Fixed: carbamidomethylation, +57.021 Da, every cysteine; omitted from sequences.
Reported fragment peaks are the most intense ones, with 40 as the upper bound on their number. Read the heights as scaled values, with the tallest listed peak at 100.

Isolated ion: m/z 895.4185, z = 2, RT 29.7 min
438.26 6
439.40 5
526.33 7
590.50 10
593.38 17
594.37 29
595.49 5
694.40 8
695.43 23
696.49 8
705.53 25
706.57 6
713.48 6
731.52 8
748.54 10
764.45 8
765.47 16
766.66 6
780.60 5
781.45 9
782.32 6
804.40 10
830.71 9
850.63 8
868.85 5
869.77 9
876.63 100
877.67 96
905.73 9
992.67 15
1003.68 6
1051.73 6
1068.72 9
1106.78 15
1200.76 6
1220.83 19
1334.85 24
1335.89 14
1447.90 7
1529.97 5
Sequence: NNNLNNNSTVDSEINK 0.99
Modifications: none
Molecular formula: C70H116N24O31
Theoretical neutral mass: 1788.8238 Da
Precursor error: -0.8 ppm
Matched intensity: 33%
Order taken from the database: S12-I14, N15-K16
Annotation: y6 (705.53) | y12 (1334.85) | y11 (1220.83) | y9 (992.67) | y10 (1106.78) | y12 iso1 (1335.89) | y7 (804.40) | y5 (590.50) | b10-17 (1068.72) | y8 (905.73) | b7-17 (781.45) | y13 (1447.90) | b11 (1200.76) | y6 iso1 (706.57) | b4-18 (438.26) | b14 (1529.97) | b7-18 (780.60)

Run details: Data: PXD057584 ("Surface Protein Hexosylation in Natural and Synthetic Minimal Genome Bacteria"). Species listed for the study: Mycoplasmoides genitalium G37 and Mycoplasma mycoides subsp. capri str. GM12. Sample details: strain: JCVI-Syn3A; material: membrane-enriched cell fraction; genotype: synthetic minimal genome; medium: SP4 medium with 3 mg/mL maltose; time: stationary phase; extract: trypsin/Lys-C digest, C18 cleanup. The peptides come from proteins digested with trypsin. Instrument of acquisition: LTQ Orbitrap Velos Pro. Fragment masses are of low resolution, good to about 0.5 m/z.